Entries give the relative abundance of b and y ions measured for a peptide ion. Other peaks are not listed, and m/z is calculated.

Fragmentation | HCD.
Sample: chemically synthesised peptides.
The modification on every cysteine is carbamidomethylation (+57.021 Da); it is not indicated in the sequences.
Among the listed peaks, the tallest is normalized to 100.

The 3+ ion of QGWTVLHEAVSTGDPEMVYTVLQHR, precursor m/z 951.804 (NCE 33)
175.119 : 26.0 [y1]
186.087 : 6.6 [b2]
312.178 : 10.9 [y2]
372.167 : 7.0 [b3]
440.236 : 12.6 [y3]
458.754 : 6.9 [y7++]
473.214 : 3.4 [b4]
553.320 : 23.8 [y4]
573.808 : 4.0 [y9++]
652.389 : 18.4 [y5]
686.856 : 10.5 [y11++]
741.355 : 7.4 [b14++]
753.437 : 43.6 [y6]
822.426 : 6.7 [b7]
854.402 : 3.7 [b16++]
916.500 : 100.0 [y7]
951.468 : 41.8 [b8]
1015.568 : 47.9 [y8]
1022.505 : 10.9 [b9]
1085.023 : 8.4 [y19++]
1121.574 : 12.1 [b10]
1146.609 : 26.4 [y9]
1208.606 : 7.6 [b11]
1241.623 : 5.8 [y22++]
1275.651 : 13.7 [y10]
1372.704 : 27.2 [y11]
1481.702 : 16.2 [b14]
1487.731 : 4.0 [y12]
1544.753 : 4.5 [y13]
1732.832 : 5.8 [y15]

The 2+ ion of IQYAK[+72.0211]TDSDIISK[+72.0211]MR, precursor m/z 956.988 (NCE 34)
175.119 : 25.8 [y1]
242.150 : 85.7 [b2]
306.159 : 9.5 [y2]
405.213 : 32.4 [b3]
476.250 : 6.6 [b4]
506.276 : 6.2 [y3]
593.308 : 31.1 [y4]
676.366 : 2.9 [b5]
706.392 : 20.4 [y5]
819.476 : 26.8 [y6]
934.503 : 19.8 [y7]
1021.535 : 42.4 [y8]
1136.562 : 41.4 [y9]
1237.609 : 100.0 [y10]
1437.725 : 42.7 [y11]
1508.762 : 35.2 [y12]
1671.826 : 35.7 [y13]

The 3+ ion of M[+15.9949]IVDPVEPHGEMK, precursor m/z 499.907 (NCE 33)
147.113 : 28.5 [y1]
261.127 : 23.6 [b2]
278.153 : 22.1 [y2]
301.142 : 8.1 [y5++]
349.668 : 23.1 [y6++]
360.195 : 15.7 [b3]
407.196 : 2.5 [y3]
414.189 : 1.5 [y7++]
463.724 : 3.3 [y8++]
464.217 : 30.2 [y4]
475.222 : 12.1 [b4]
512.250 : 73.1 [y9++]
569.763 : 8.2 [y10++]
572.275 : 5.2 [b5]
601.276 : 27.7 [y5]
671.343 : 1.7 [b6]
676.305 : 2.8 [b12++]
698.329 : 100.0 [y6]
827.372 : 36.1 [y7]
926.440 : 21.6 [y8]
1023.493 : 24.0 [y9]
1138.520 : 4.2 [y10]